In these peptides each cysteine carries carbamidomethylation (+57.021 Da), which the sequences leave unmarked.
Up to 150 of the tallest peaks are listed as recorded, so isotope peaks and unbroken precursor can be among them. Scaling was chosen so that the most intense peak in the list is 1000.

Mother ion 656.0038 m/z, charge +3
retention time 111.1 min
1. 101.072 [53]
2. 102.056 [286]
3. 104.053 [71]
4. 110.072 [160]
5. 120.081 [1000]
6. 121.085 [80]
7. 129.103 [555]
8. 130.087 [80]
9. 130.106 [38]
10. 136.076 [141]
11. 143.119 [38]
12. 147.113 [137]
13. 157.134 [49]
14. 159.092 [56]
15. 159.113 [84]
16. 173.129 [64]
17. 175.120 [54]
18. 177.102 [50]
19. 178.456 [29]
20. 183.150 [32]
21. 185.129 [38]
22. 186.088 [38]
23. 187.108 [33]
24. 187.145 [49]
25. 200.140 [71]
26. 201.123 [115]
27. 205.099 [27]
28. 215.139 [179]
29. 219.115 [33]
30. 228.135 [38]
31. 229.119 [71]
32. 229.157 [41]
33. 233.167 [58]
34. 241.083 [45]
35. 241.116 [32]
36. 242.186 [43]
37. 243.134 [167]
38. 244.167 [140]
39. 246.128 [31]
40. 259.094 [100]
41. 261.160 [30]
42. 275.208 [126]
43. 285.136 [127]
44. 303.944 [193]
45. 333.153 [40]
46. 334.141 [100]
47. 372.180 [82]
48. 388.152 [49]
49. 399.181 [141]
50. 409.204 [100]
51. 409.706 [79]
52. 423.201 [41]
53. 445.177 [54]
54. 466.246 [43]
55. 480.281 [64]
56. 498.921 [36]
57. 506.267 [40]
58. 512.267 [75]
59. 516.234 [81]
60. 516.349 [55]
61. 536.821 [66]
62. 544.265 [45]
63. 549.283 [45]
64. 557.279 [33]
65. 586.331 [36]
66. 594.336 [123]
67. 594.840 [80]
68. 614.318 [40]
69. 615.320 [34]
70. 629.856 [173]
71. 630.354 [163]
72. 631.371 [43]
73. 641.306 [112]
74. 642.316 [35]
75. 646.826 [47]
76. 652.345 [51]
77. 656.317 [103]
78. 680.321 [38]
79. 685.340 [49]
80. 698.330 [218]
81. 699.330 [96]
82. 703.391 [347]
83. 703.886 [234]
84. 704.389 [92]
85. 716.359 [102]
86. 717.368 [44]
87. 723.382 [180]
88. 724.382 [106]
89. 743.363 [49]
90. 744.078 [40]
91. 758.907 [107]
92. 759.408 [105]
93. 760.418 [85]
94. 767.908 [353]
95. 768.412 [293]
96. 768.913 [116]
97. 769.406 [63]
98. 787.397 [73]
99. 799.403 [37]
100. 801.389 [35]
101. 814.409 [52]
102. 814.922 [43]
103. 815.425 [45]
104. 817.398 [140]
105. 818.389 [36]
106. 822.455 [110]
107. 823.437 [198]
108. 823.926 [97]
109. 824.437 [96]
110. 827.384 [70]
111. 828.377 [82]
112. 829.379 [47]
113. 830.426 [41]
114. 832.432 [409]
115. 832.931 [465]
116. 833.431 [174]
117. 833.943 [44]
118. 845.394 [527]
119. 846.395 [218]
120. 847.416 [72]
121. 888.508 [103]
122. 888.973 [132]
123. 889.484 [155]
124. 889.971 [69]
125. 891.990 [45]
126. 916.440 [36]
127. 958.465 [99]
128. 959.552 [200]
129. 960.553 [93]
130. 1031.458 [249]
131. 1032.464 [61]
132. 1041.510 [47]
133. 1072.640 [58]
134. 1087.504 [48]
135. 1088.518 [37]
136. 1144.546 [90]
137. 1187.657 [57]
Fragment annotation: 147.113 (y1) | 244.167 (y2) | 652.345 (y5) | 723.382 (y6) | 822.455 (y7) | 716.359 (b6) | 787.397 (b7) | 916.440 (b8) | 1031.458 (b9) | 516.234 (b9++) | 1144.546 (b10) | 129.103 (y1-H2O) | 130.087 (y1-NH3) | 102.056 (a1) | 120.081 (imm(F)) | 121.085 (imm(F) 13C) | 130.106 (y1-H2O 13C) | 717.368 (b6 13C) | 724.382 (y6 13C) | 1032.464 (b9 13C)
Sequence: ERITSEAEDLVANFFPK
Probability correct: 99%
Could also be: none
Modified residues: none
Mass error: +2.6 ppm
Share of listed intensity explained: 24%
Cleavages seen: 9 of 16
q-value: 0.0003
From protein: Proteasome activator complex subunit 3 (Psme3, P61290)
Location: 20-36
Taxon: Mus musculus

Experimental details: The sample is from Mus musculus. Experimental condition: genotype: wild type; health: healthy. Digested with trypsin. MS/MS on Q Exactive HF-X, fragmentation by HCD.